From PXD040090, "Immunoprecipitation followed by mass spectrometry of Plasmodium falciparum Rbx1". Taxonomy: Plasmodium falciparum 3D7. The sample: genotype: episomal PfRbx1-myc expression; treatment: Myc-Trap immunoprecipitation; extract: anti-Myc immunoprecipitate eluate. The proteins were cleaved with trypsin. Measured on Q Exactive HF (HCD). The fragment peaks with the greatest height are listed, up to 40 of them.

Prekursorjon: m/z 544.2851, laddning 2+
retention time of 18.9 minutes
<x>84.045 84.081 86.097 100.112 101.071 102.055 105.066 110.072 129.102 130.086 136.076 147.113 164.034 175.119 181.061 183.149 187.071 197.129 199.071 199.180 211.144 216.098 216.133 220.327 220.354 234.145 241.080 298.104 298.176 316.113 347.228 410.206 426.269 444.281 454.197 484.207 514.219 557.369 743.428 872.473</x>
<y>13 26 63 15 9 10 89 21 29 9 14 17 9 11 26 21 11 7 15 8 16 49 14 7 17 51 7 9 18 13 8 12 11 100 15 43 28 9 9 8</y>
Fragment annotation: [(147.113, "y1 +K"), (234.145, "y2 +S"), (347.228, "y3 +L"), (444.281, "y4 +P"), (557.369, "y5 +I"), (743.428, "y7 +GE"), (872.473, "y8 +E"), (216.098, "b2 +SQ"), (129.102, "y1-H2O"), (130.086, "y1-NH3"), (216.133, "y2-H2O"), (426.269, "y4-H2O"), (199.071, "b2-NH3"), (183.149, "int(IP-CO)"), (187.071, "int(EG)"), (211.144, "int(IP)"), (298.104, "int(EGE-H2O)"), (298.176, "int(PLS)"), (316.113, "int(EGE)"), (84.045, "imm(E-H2O)"), (84.081, "imm(K-NH3)"), (86.097, "imm(L/I)"), (101.071, "imm(Q)"), (102.055, "imm(E)")]
Suggested sequence: SQEGEIPLSK, 0.99
Mods: none | Monoisotopic mass: 1086.5557 Da | Precursor mass error: -0.1 ppm | Intensity explained: 62% | Protein: DNA helicase (PF3D7_1211700, Q8I5T4) | Precursor neutral mass: 1086.556 Da | Order not fixed by the main ion series: S1-Q2, G4-E5